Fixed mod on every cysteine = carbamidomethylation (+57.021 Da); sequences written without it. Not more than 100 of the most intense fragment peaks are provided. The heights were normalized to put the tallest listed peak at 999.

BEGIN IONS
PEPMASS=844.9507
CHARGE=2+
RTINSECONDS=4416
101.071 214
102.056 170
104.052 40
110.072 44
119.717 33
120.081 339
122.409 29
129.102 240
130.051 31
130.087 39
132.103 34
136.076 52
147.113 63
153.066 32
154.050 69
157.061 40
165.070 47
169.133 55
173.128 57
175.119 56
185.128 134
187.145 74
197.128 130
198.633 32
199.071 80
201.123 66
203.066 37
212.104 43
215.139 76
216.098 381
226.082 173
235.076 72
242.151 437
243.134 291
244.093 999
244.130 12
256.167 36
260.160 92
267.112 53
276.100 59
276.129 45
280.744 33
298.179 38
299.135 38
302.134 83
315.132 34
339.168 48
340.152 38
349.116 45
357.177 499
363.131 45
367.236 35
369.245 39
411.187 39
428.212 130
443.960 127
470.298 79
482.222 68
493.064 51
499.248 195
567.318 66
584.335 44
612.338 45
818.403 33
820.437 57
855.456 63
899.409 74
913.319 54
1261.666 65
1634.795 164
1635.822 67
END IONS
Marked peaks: Imm-Q 101.071, Imm-E 102.056, Imm-M 104.052, y1 132.103, internal-LA 185.128, a2 216.098, b2-H2O 226.082, internal-SM(ox) 235.076, y2-H2O 242.151, y2-NH3 243.134, b2 244.093, internal-KD 244.130, internal-LAA 256.167, y2 260.160, internal-M(ox)Q 276.100, b3-H2O 339.168, b3-NH3 340.152, internal-NSM(ox) 349.116, b3 357.177, internal-SM(ox)Q 363.131, b4-NH3 411.187, b4 428.212, internal-LKDL 470.298, b5-NH3 482.222, b5 499.248, b6 612.338, b8 855.456, y11 1261.666
Sequence: NELAALKDLLNSM(ox)QI, probability 0.99
Intensity explained: 61% | Backbone bonds with an ion: 8 of 14 | Source protein: Transcriptional coactivator p15 (PC4) C-terminal domain-containing protein (FUT82_04540, A0A0B7GTJ1) | Residues whose order the peaks leave open: N1-E2, K7-D8, L9-M13

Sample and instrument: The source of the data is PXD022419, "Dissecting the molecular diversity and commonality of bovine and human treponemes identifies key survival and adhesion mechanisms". Sample details: material: cell pellet. Digestion was done with trypsin. The mass spectrometer used for acquisition was Q Exactive.